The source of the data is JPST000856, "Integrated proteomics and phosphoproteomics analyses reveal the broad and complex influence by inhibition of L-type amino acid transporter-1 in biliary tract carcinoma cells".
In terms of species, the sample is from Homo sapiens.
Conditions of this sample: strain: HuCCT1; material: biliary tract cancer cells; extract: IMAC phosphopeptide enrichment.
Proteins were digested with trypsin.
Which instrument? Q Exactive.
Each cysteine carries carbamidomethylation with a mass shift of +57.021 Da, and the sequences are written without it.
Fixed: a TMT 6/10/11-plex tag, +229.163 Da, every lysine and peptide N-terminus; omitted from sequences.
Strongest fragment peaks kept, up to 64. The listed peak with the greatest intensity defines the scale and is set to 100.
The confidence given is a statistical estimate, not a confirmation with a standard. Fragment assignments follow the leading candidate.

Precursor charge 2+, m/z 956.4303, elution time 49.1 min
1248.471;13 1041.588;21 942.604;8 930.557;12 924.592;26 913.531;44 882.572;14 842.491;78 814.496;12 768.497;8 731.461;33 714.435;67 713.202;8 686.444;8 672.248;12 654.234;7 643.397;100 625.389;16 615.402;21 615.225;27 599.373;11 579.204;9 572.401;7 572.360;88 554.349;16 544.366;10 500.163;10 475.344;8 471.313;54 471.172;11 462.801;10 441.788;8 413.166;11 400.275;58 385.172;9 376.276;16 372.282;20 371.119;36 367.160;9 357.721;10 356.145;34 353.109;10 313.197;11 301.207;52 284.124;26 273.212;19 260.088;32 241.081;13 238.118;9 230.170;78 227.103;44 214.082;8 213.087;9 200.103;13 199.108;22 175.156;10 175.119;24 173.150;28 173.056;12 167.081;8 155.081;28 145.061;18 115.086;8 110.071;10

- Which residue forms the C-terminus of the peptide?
  Glycine (G)

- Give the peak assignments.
  643.397 b5+, 572.360 b4+, 842.491 b7+, 230.170 tag ion, 714.435 b6+, 400.275 b2+, 471.313 b3+, 301.207 b1+, 913.531 b8+, 227.103 internal PE, 356.145 internal PEE, 260.088 y3-H3PO4+, 155.081 internal GP, 615.225 y6-H3PO4+, 284.124 internal GPE, 199.108 internal PE-CO, 615.402 a5+, 1041.588 b9+, 372.282 a2+, 273.212 a1+, 145.061 y2-H3PO4+, 554.349 b4-H2O+, 625.389 b5-H2O+, 200.103 internal AQ, 672.248 y7-H3PO4+, 814.496 a7+, 413.166 internal GPEE, 471.172 internal PEED, 544.366 a4+, 385.172 internal TGPE, 686.444 a6+, 713.202 y6+

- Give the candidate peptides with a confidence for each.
  AVATAAQAQTGPEEDS[Phospho]G
Assignment confidence: highly likely
Runners-up: AVATAAQAQT[Phospho]GPEEDSG [less likely]

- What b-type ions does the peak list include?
  b1, b2, b3, b4, b5, b6, b7, b8 and b9.

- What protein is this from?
  Treacle protein (TCOF1, Q13428), residues 853 to 869.

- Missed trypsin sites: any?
  Zero missed sites.